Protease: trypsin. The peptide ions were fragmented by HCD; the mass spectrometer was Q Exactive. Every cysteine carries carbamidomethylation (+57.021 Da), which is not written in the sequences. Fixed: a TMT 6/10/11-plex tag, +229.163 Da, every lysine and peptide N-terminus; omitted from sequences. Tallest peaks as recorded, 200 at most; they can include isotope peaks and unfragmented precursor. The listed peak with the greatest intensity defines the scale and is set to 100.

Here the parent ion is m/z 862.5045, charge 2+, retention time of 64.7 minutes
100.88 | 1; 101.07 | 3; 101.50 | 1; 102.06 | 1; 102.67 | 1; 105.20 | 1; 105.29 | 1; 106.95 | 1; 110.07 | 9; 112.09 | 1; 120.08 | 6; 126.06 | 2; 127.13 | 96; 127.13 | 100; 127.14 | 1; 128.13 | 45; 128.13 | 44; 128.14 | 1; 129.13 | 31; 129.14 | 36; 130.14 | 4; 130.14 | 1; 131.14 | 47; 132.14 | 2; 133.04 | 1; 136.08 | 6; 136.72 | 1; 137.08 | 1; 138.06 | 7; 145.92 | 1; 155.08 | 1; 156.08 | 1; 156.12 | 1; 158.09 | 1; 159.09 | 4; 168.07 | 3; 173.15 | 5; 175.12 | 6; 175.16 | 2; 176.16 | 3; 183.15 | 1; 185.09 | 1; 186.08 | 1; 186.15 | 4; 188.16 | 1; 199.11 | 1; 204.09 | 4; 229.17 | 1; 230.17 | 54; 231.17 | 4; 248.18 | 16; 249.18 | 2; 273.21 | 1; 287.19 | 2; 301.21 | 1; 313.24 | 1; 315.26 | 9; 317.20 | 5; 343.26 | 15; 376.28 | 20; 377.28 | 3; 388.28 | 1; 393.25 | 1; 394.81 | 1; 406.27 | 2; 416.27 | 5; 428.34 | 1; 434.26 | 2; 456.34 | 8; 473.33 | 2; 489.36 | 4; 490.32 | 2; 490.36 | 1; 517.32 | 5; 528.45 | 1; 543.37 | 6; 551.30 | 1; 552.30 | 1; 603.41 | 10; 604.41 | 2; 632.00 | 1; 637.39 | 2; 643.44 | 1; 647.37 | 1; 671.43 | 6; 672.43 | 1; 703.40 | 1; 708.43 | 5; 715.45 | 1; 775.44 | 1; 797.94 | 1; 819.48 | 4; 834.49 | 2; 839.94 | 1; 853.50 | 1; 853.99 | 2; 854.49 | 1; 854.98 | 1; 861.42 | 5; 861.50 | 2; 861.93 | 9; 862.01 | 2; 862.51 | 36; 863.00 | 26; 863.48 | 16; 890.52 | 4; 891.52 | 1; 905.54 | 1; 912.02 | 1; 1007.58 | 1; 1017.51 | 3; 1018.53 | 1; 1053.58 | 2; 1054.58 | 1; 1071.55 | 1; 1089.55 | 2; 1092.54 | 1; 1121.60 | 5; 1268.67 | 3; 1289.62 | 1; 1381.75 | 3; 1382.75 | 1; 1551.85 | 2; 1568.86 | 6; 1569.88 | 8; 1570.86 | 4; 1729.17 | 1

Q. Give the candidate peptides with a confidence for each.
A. LLSQYATDNLK
Confidence: high

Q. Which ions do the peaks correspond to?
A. 101.07 immonium Q | 127.13 reporter ion | 127.13 reporter ion | 127.14 reporter ion | 128.13 reporter ion | 128.13 reporter ion | 128.14 reporter ion | 129.13 reporter ion | 129.14 reporter ion | 130.14 reporter ion | 130.14 reporter ion | 131.14 reporter ion | 132.14 reporter ion 13C | 136.08 immonium Y | 137.08 immonium Y 13C | 230.17 whole tag | 231.17 whole tag 13C | 315.26 a1 | 343.26 b1 | 376.28 y1 | 377.28 y1 13C | 428.34 a2 | 456.34 b2 | 489.36 y2 | 490.36 y2 13C | 543.37 b3 | 603.41 y3 | 604.41 y3 13C | 643.44 a4 | 671.43 b4 | 672.43 b4 13C | 819.48 y5 | 834.49 b5 | 853.50 parent-H2O(2+) | 853.99 parent-NH3(2+) | 854.49 parent-NH3(2+) 13C | 854.98 parent-NH3(2+) 13C2 | 862.51 parent(2+) | 890.52 y6 | 891.52 y6 13C | 905.54 b6 | 1053.58 y7 | 1054.58 y7 13C | 1121.60 b8 | 1268.67 y9 | 1381.75 y10 | 1382.75 y10 13C

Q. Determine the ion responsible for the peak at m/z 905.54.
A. Identity of m/z 905.54: b6 - the first 6 residues (LLSQYA), charge 1+.

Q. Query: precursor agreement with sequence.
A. Compared with the calculated m/z (862.5034), the error amounts to +1.3 ppm.